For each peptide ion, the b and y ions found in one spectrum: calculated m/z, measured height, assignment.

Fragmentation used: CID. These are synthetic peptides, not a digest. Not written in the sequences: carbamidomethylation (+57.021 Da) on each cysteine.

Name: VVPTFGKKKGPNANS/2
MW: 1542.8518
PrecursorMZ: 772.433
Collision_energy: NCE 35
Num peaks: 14
559.247 3 y6
574.315 3 y11^2
624.838 2 y12^2
673.365 100 y13^2
687.342 4 y7
719.912 4 b14^2
722.899 2 y14^2
815.437 4 y8
857.524 2 b8
943.532 1 y9
985.619 4 b9
1000.553 5 y10
1147.622 2 y11
1345.722 5 y13

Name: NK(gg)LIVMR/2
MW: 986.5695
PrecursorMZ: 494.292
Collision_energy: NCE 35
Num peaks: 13
175.119 7 y1
306.159 21 y2
357.188 42 b2
405.228 55 y3
407.236 3 b6^2
437.271 74 y6^2
470.272 26 b3
518.312 48 y4
583.356 25 b4
631.396 100 y5
682.425 9 b5
813.465 6 b6
873.534 3 y6

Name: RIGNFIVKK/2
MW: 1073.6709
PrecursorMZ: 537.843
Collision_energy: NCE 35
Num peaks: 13
244.184 2 y4^2
275.208 14 y2
351.208 2 b6^2
374.276 23 y3
441.257 3 b4
464.790 3 b8^2
487.360 2 y4
588.325 15 b5
701.409 48 b6
800.478 100 b7
805.493 1 y7
918.577 3 y8
928.573 63 b8

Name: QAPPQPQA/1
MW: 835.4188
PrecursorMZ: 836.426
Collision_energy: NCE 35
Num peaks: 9
297.156 21 b3
315.166 82 y3
394.208 1 b4
443.225 3 y4
522.267 65 b5
540.278 100 y5
619.320 3 b6
637.330 3 y6
747.378 43 b7

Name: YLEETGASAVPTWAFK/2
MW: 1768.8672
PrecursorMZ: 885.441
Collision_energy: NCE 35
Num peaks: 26
277.155 1 b2
294.181 1 y2
365.218 3 y3
406.197 2 b3
535.240 3 b4
551.298 2 y4
618.325 3 y12^2
636.288 4 b5
693.309 2 b6
747.367 4 y14^2
749.398 100 y6
764.346 11 b7
848.466 32 y7
851.378 7 b8
919.504 18 y8
922.415 12 b9
1006.536 27 y9
1021.484 43 b10
1077.573 9 y10
1134.594 21 y11
1235.642 11 y12
1364.684 4 y13
1405.663 4 b13
1476.701 3 b14
1493.727 2 y14
1623.769 2 b15

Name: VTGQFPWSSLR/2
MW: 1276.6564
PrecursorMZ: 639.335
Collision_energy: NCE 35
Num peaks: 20
201.123 5 b2
288.203 3 y2
373.203 2 y6^2
375.235 5 y3
386.203 9 b4
446.737 5 y7^2
462.267 8 y4
510.767 2 y8^2
533.272 23 b5
539.277 8 y9^2
589.801 14 y10^2
630.325 14 b6
648.346 4 y5
745.399 100 y6
816.404 3 b7
892.468 44 y7
903.436 2 b8
1020.526 2 y8
1077.548 19 y9
1103.552 2 b10